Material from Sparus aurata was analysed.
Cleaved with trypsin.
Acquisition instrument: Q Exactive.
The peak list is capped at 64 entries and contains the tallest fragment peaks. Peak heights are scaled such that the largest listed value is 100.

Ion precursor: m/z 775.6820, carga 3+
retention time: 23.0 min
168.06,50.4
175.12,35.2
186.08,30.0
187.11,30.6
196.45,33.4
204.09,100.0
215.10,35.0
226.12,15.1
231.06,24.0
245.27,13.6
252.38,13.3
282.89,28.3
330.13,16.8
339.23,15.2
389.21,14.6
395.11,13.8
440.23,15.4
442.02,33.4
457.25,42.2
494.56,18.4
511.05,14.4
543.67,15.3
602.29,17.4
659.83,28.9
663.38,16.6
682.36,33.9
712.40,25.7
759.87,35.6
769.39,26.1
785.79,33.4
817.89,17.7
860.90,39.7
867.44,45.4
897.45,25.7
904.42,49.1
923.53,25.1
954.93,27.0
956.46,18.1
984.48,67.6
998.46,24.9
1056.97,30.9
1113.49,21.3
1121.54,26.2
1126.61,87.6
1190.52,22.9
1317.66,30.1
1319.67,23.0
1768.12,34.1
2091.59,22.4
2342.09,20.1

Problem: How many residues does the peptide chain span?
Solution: The peptide has 23 residues.

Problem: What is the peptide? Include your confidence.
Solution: {"VDDSTSSDNSPVHSGASPQPGQR": "99%"}

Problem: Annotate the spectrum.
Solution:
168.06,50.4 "?"
175.12,35.2 "y1"
186.08,30.0 "?"
187.11,30.6 "a2"
196.45,33.4 "?"
204.09,100.0 "?"
215.10,35.0 "b2"
226.12,15.1 "int(PQ)"
231.06,24.0 "int(DD)"
245.27,13.6 "?"
252.38,13.3 "?"
282.89,28.3 "?"
330.13,16.8 "b3"
339.23,15.2 "?"
389.21,14.6 "?"
395.11,13.8 "?"
440.23,15.4 "y4-NH3"
442.02,33.4 "?"
457.25,42.2 "y4"
494.56,18.4 "?"
511.05,14.4 "?"
543.67,15.3 "?"
602.29,17.4 "y12-NH3(2+)"
659.83,28.9 "?"
663.38,16.6 "?"
682.36,33.9 "y6"
712.40,25.7 "?"
759.87,35.6 "y15(2+)"
769.39,26.1 "y7"
785.79,33.4 "?"
817.89,17.7 "?"
860.90,39.7 "y17(2+)"
867.44,45.4 "?"
897.45,25.7 "y9"
904.42,49.1 "y18(2+)"
923.53,25.1 "?"
954.93,27.0 "y19(2+)"
956.46,18.1 "?"
984.48,67.6 "y10"
998.46,24.9 "y20(2+)"
1056.97,30.9 "?"
1113.49,21.3 "y22(2+)"
1121.54,26.2 "y11"
1126.61,87.6 "?"
1190.52,22.9 "?"
1317.66,30.1 "y13"
1319.67,23.0 "?"
1768.12,34.1 "?"
2091.59,22.4 "?"
2342.09,20.1 "?"

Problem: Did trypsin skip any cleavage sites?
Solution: No.

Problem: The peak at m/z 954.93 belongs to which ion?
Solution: m/z 954.93 is y19(2+): the last 19 residues (TSSDNSPVHSGASPQPGQR), charge 2+.

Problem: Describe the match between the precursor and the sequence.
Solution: The theoretical m/z is 775.6828, which gives an error of -1.0 ppm.